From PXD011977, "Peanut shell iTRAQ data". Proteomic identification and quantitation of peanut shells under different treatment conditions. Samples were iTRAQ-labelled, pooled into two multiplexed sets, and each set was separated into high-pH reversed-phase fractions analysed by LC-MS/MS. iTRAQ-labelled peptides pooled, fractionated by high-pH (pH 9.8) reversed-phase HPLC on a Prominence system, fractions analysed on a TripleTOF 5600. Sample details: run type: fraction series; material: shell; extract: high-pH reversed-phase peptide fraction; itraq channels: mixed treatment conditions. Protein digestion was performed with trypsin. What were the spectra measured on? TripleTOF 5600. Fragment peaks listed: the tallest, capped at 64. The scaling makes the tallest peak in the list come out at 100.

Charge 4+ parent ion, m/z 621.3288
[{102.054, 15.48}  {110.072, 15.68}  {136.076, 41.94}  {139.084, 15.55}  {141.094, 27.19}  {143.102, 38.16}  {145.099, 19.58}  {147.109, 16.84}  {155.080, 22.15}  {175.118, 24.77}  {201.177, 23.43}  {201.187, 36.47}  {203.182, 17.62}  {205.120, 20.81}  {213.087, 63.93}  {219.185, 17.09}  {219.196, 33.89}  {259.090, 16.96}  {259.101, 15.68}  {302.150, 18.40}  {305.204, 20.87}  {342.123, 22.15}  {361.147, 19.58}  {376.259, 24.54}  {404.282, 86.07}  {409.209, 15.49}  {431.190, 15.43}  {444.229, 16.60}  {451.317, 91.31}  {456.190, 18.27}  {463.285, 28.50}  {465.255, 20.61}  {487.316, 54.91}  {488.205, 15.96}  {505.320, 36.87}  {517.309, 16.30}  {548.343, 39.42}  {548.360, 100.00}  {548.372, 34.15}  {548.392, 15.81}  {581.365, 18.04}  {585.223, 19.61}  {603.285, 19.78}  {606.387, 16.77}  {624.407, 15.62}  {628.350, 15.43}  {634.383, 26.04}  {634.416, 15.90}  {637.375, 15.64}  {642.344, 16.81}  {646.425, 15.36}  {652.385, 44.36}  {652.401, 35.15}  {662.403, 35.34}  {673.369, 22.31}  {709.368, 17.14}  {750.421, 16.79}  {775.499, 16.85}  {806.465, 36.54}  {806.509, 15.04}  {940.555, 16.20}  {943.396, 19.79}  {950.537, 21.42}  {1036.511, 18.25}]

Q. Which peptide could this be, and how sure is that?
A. {"(itraq8)-VTFPGFEGNPDELLNPK(itraq8)": "99%"}

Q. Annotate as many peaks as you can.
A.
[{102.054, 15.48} [imm. E]  {110.072, 15.68} [unassigned]  {136.076, 41.94} [unassigned]  {139.084, 15.55} [unassigned]  {141.094, 27.19} [unassigned]  {143.102, 38.16} [unassigned]  {145.099, 19.58} [unassigned]  {147.109, 16.84} [unassigned]  {155.080, 22.15} [unassigned]  {175.118, 24.77} [unassigned]  {201.177, 23.43} [unassigned]  {201.187, 36.47} [unassigned]  {203.182, 17.62} [unassigned]  {205.120, 20.81} [unassigned]  {213.087, 63.93} [unassigned]  {219.185, 17.09} [unassigned]  {219.196, 33.89} [unassigned]  {259.090, 16.96} [unassigned]  {259.101, 15.68} [unassigned]  {302.150, 18.40} [int FPG]  {305.204, 20.87} [unassigned]  {342.123, 22.15} [unassigned]  {361.147, 19.58} [unassigned]  {376.259, 24.54} [unassigned]  {404.282, 86.07} [b1]  {409.209, 15.49} [unassigned]  {431.190, 15.43} [int PGFE]  {444.229, 16.60} [unassigned]  {451.317, 91.31} [y1]  {456.190, 18.27} [unassigned]  {463.285, 28.50} [unassigned]  {465.255, 20.61} [unassigned]  {487.316, 54.91} [b2-H2O]  {488.205, 15.96} [unassigned]  {505.320, 36.87} [b2]  {517.309, 16.30} [unassigned]  {548.343, 39.42} [unassigned]  {548.360, 100.00} [unassigned]  {548.372, 34.15} [y2]  {548.392, 15.81} [unassigned]  {581.365, 18.04} [unassigned]  {585.223, 19.61} [unassigned]  {603.285, 19.78} [unassigned]  {606.387, 16.77} [unassigned]  {624.407, 15.62} [a3]  {628.350, 15.43} [unassigned]  {634.383, 26.04} [b3-H2O]  {634.416, 15.90} [unassigned]  {637.375, 15.64} [unassigned]  {642.344, 16.81} [unassigned]  {646.425, 15.36} [unassigned]  {652.385, 44.36} [unassigned]  {652.401, 35.15} [b3]  {662.403, 35.34} [y3]  {673.369, 22.31} [unassigned]  {709.368, 17.14} [unassigned]  {750.421, 16.79} [unassigned]  {775.499, 16.85} [y4]  {806.465, 36.54} [b5]  {806.509, 15.04} [unassigned]  {940.555, 16.20} [unassigned]  {943.396, 19.79} [unassigned]  {950.537, 21.42} [unassigned]  {1036.511, 18.25} [unassigned]]

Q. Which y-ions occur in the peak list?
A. y1, y2, y3 and y4.

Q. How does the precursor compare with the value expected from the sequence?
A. m/z (calc) = 621.3414; error = -20.3 ppm.

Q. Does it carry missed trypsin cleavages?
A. Zero.

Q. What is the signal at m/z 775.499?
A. The peak at m/z 775.499 comes from y4, that is, the last 4 residues (LNPK), charge 1+.